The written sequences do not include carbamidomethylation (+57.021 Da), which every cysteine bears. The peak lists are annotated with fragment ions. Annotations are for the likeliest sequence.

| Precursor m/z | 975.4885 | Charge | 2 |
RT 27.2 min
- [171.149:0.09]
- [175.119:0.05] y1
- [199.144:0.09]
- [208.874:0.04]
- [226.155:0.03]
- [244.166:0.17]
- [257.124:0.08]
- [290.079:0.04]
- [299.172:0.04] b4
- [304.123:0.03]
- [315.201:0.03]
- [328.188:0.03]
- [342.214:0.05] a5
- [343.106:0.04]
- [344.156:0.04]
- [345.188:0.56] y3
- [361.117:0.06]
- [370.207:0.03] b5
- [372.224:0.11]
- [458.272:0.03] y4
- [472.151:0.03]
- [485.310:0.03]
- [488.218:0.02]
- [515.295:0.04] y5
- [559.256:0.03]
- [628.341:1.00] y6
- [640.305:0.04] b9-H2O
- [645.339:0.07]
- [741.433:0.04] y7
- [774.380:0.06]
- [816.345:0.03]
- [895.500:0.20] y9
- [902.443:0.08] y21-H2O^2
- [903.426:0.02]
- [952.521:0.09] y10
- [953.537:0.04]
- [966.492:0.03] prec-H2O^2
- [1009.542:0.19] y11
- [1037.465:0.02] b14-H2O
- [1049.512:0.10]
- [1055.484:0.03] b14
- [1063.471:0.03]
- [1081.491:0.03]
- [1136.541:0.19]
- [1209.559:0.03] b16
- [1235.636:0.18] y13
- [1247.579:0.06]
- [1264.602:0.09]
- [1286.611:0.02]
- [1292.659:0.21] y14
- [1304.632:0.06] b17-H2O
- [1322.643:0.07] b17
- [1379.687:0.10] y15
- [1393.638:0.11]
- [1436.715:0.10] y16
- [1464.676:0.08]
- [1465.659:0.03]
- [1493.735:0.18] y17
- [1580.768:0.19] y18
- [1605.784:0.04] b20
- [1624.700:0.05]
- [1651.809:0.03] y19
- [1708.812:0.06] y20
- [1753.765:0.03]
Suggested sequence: GAIGASGGSGPEGGPGLP[+15.9949]GLP[+15.9949]GR, probability 75%
Precursor neutral mass: 1948.962 Da

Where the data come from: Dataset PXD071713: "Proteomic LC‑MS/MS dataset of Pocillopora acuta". Source species: Pocillopora acuta. Recorded for this sample: material: whole larvae (pool of 10); time: planula larva. Digestion was done with trypsin. Which instrument and fragmentation? Q Exactive HF and HCD.